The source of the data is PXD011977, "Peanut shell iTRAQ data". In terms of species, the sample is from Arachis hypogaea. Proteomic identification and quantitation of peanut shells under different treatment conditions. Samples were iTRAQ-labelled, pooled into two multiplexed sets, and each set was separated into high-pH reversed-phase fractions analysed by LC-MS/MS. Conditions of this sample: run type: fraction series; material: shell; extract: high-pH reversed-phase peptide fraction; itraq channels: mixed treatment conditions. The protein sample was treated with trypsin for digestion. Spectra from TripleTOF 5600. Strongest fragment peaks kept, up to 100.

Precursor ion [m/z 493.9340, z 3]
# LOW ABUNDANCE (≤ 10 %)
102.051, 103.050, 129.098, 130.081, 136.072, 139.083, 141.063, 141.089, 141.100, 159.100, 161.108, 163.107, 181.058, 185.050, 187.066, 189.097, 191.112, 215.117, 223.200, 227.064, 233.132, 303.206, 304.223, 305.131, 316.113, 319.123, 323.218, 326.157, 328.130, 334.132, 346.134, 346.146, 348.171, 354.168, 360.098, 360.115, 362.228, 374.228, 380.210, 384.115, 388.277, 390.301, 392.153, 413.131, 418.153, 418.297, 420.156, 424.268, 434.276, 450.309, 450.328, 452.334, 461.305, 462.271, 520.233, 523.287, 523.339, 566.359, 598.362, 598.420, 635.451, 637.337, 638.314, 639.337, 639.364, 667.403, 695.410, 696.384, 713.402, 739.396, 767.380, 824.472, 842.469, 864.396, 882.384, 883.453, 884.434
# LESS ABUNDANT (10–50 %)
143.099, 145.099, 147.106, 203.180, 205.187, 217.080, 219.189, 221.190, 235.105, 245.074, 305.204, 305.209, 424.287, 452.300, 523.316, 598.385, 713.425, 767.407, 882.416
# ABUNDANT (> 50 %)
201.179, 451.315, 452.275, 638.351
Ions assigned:
305.209,intact tag
316.113,int ADE
424.287,a1
451.315,y1
452.275,b1
523.316,b2
598.385,y2
638.351,b3
696.384,y3-NH3
713.402,y3
767.380,b4
842.469,y4
864.396,b5-H2O
882.416,b5
Proposed sequence: (itraq8)-FADEN(deam)FK(itraq8), 99%
PTMs: an iTRAQ 8-plex tag on the N-terminus, deamidation on N5 and an iTRAQ 8-plex tag on K7 | Formula: C54[13C]14H102N14[15N]2O20 | Monoisotopic mass: 1478.7867 Da | Matched intensity: 39% | Backbone bonds with an ion: 6 of 6 | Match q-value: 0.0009